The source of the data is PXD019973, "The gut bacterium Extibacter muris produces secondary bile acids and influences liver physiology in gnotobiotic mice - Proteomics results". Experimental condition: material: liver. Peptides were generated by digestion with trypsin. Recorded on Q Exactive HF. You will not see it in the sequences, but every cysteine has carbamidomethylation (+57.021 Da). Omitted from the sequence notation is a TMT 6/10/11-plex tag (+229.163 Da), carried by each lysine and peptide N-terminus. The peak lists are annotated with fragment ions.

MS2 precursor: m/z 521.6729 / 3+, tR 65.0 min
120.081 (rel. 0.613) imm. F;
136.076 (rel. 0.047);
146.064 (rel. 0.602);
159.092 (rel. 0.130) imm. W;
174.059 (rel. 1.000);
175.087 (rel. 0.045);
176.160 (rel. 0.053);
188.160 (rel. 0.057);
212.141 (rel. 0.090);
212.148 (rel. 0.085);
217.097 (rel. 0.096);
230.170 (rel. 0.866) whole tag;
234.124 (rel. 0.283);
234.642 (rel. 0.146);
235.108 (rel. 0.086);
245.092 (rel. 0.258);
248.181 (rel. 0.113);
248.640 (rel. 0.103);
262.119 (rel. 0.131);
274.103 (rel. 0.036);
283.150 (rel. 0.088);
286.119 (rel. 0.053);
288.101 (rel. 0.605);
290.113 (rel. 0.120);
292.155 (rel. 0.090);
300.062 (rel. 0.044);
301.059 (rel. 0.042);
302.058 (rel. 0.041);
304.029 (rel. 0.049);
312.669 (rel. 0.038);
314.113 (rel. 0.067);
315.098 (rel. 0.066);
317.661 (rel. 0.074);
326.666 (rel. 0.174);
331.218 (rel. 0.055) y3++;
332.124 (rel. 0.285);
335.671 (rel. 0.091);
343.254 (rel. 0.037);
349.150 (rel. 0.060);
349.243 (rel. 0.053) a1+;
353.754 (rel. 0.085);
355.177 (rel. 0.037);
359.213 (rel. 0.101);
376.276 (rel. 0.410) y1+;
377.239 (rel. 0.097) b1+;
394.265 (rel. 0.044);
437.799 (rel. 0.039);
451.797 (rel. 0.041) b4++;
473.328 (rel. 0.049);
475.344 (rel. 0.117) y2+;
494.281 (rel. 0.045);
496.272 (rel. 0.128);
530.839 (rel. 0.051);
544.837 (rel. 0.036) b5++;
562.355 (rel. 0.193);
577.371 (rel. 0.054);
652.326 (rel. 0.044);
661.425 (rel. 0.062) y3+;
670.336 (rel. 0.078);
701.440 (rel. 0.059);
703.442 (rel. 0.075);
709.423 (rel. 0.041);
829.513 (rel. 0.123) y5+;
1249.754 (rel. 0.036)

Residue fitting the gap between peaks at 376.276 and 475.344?
The separation is 99.068, consistent with valine (V) at residue mass 99.068.

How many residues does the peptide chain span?
7 amino acid residues.

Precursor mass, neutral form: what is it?
1561.997 Da; that is (m/z − 1.00728) times 3.

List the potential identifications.
* FKPAWVK (99%)

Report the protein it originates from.
Carboxylesterase 3A (Ces3a, Q63880), residues 451 to 457 (other genes whose proteins hold it: 1).

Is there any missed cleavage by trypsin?
Count: 0.